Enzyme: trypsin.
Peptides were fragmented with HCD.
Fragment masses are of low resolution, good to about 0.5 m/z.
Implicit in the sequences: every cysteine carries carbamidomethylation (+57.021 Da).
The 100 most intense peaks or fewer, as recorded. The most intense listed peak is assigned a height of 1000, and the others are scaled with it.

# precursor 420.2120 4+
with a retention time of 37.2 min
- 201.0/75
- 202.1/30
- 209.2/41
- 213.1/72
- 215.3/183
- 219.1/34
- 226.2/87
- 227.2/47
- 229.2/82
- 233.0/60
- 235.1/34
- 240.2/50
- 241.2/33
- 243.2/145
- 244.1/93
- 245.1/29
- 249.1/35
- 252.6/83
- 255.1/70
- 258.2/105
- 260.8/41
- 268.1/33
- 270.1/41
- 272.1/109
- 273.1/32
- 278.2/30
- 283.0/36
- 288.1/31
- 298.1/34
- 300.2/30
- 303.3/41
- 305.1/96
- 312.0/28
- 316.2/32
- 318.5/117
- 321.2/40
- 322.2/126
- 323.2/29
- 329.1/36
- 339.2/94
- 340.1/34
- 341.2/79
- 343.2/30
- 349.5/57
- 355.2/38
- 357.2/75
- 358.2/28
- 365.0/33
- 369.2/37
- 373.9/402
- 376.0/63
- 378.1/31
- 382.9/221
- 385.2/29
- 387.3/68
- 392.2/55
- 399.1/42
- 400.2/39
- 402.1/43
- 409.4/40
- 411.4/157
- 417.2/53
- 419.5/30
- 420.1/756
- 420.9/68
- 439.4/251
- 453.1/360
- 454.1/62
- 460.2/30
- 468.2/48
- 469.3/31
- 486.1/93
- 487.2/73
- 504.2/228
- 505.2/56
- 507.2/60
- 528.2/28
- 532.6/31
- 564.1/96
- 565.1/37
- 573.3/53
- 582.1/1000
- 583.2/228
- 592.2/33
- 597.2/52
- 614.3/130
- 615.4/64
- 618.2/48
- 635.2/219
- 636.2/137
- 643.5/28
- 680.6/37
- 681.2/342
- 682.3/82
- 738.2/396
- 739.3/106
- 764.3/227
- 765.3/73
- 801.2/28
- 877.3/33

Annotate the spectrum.
y3+ +NRK at 417.2, y4+ +S at 504.2, y4++ at 252.6, y5+ +M at 635.2, y6+ +E at 764.3, y6++ at 382.9, y7+ +I at 877.3, y7++ at 439.4, b3+ +DKL at 357.2, b4+ +E at 486.1, b6+ +EW at 801.2, b2-H2O+ at 226.2, b3-H2O+ at 339.2, y4+ 13C at 505.2, y6+ 13C at 765.3

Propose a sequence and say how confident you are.
DKLEEWIEMSNRK
Certainty: confident, 99%

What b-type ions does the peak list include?
b3, b4 and b6.

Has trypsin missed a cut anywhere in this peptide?
Missed cleavages: 2; C-terminal to K2 and R12.